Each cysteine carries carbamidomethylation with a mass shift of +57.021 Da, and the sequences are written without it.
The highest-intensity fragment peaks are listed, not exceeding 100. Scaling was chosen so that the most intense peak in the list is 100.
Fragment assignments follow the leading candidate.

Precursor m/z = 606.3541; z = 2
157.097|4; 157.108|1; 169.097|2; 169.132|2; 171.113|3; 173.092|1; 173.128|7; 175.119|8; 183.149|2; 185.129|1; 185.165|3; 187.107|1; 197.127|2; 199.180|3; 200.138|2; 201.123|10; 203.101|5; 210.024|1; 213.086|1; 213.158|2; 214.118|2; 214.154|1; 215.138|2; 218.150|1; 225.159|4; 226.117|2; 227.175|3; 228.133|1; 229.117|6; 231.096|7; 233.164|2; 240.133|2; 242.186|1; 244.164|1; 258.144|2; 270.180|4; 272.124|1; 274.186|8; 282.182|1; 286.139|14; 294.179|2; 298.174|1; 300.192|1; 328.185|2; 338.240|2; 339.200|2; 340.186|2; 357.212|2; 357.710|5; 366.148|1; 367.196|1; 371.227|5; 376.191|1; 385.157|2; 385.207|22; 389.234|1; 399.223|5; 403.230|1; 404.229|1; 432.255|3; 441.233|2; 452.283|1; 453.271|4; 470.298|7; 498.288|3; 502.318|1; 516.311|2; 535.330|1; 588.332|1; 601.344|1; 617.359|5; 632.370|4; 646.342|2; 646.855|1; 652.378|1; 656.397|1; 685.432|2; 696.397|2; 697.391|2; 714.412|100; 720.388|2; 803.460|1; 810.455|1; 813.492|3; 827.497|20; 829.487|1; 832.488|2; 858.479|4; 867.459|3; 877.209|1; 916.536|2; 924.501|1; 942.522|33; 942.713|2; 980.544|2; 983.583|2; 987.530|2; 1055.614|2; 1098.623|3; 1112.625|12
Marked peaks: 157.097 (b2), 157.108 (y1-H2O), 171.113 (int GI), 175.119 (y1), 197.127 (int TI-H2O), 201.123 (int ID-CO), 215.138 (int TI), 229.117 (int ID), 242.186 (a3), 270.180 (b3), 274.186 (y2), 286.139 (int GID), 357.212 (a4), 357.710 (y6 2+), 367.196 (b4-H2O), 385.207 (b4), 399.223 (int GIDL), 403.230 (y3), 441.233 (int PTIE), 470.298 (a5), 498.288 (b5), 516.311 (y4), 617.359 (y5), 696.397 (b7), 697.391 (y6-NH3), 714.412 (y6), 827.497 (y7), 942.522 (y8), 1055.614 (y9), 1112.625 (y10)
Best match: VGIDLPTIEVR
Match probability: 70%
Not ruled out: VGLDLPTIEVR (prob. 30%)
Observed mass: 1210.694 Da

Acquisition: Sample source (organism): Nicotiana benthamiana. Conditions of this sample: material: leaf; treatment: biotin labelling; extract: streptavidin enrichment of biotinylated proteins. The enzyme used for digestion was trypsin. Spectra were recorded on Q Exactive using HCD fragmentation.